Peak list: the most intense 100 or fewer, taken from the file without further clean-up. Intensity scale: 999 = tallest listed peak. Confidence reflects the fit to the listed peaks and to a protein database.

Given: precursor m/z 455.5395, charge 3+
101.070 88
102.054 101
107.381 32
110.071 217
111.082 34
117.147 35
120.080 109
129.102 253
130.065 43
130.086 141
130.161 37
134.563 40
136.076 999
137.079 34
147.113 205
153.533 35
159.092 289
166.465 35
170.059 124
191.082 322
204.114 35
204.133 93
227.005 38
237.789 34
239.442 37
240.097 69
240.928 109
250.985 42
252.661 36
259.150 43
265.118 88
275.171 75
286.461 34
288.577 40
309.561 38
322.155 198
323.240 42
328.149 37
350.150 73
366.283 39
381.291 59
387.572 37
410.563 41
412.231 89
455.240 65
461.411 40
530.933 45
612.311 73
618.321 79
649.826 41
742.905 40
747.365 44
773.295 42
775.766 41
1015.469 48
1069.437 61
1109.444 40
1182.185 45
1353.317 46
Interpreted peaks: 147.113 y1, 204.133 y2, 275.171 y3, 412.231 y4, 612.311 y6, 1015.469 y9, 350.150 b2, 129.102 y1-H2O, 130.086 y1-NH3, 322.155 a2, 101.070 Q immonium, 102.054 E immonium, 110.071 H immonium, 136.076 Y immonium, 159.092 W immonium, 137.079 Y immonium isotope
Candidate sequences:
* YWQQM[+15.9949]EAHAGK	high, 99%
Modified residues: oxidation on M5 | Calculated mass: 1363.5979 Da | Precursor error: -0.9 ppm | Backbone bonds with an ion: 6 of 10 | Source protein: Zinc finger CCCH domain-containing protein 7B (ZC3H7B, Q9UGR2) | Neutral mass: 1363.597 Da

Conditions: The sample was obtained from Homo sapiens. Enzymatic digestion was performed using trypsin. Fragmentation type: HCD.